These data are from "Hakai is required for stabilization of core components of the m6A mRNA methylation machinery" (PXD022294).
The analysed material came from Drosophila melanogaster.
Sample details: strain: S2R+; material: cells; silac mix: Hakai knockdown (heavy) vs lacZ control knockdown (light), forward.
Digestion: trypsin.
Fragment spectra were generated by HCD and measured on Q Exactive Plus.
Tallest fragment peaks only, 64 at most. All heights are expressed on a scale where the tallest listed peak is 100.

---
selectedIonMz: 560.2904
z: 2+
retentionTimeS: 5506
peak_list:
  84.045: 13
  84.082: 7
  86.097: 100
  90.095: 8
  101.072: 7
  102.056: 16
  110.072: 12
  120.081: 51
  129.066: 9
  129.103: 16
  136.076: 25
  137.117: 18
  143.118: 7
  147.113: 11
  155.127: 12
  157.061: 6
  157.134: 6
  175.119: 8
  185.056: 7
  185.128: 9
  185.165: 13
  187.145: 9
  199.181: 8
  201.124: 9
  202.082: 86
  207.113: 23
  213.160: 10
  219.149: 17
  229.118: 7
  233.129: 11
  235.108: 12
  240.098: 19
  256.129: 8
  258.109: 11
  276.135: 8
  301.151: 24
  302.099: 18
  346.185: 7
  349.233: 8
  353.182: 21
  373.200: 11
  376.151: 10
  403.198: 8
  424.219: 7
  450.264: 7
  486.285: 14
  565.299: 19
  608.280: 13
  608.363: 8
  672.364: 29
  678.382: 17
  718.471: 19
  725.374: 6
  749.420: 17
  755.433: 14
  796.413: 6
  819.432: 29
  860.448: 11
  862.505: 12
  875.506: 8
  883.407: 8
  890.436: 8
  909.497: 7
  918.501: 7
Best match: SNVFWIM[Oxidation]AK[Label:13C(6)15N(2)] (prob. 0.99)
Calculated mass: 1118.5674 Da
Intensity explained: 42%
Species: Drosophila melanogaster
Precursor neutral mass: 1118.566 Da
Residues the ladder does not order: S1-N2, M7-A8
Annotated peaks: 86.097 -> imm L/I, 120.081 -> imm F, 137.117 -> y1-H2O, 155.127 -> y1, 185.056 -> b2-NH3, 202.082 -> b2, 301.151 -> b3, 373.200 -> y3, 486.285 -> y4, 608.363 -> y5-CH4SO, 672.364 -> y5, 755.433 -> y6-CH4SO, 819.432 -> y6, 918.501 -> y7